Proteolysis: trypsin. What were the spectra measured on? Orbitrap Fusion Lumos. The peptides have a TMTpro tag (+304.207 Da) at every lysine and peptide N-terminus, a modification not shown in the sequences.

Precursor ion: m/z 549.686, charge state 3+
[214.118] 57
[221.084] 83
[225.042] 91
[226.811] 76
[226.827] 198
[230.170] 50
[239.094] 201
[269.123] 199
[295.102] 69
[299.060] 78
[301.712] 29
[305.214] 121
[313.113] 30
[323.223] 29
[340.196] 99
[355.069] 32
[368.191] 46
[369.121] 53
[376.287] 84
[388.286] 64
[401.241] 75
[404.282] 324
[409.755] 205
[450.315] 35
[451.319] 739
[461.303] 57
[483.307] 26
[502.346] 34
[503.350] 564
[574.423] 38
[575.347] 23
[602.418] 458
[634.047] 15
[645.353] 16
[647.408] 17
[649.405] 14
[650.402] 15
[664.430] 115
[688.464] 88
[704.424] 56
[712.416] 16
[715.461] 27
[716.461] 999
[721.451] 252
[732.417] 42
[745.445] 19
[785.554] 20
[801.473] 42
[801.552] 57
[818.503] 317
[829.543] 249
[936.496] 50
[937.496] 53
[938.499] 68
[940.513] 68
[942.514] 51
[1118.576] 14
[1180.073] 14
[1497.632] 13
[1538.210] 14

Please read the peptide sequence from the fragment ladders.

Given a precursor m/z of 549.686 and a charge of 3+, the neutral mass equals 1646.036 Da.

y ions in order from the C-terminus, measured from water plus a proton (19.018):
y1 451.319: +432.301 = K(+304.21)
y3 664.430: +213.111 = possibly G + R, or N + V
y4 721.451: +57.021 = G
y5 818.503: +97.052 = P
From the last y ion to the intact peptide (MH+): 828.54 = an unread stretch

b ions in order from the N-terminus, measured from a proton (1.007):
b1 404.282: +403.275 = V with the terminal +304.21
b2 503.350: +99.068 = V
b3 602.418: +99.068 = V
b4 716.461: +114.043 = N
b5 829.543: +113.082 = L/I

Partial sequence: VVVNLPG<213.111>K. L stands for leucine or isoleucine, which have the same mass.

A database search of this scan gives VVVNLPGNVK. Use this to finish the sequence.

- NV: calculated 213.111, observed 213.111
Peptide mass: 1646.038 Da (calculated).

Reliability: almost certain, 99%
Fragment matches: y(1) = 451.319, y(3) = 664.430, y(4) = 721.451, y(5) = 818.503, y(5)++ = 409.755, b(1) = 404.282, b(2) = 503.350, b(3) = 602.418, b(4) = 716.461, b(5) = 829.543, y(3)-NH3 = 647.408, y(4)-NH3 = 704.424, y(5)-NH3 = 801.473, y(5)-NH3++ = 401.241, a(1) = 376.287, a(3) = 574.423, a(4) = 688.464, a(5) = 801.552, internal VN = 214.118, internal PGN = 269.123, internal PGNV = 368.191, intact tag = 305.214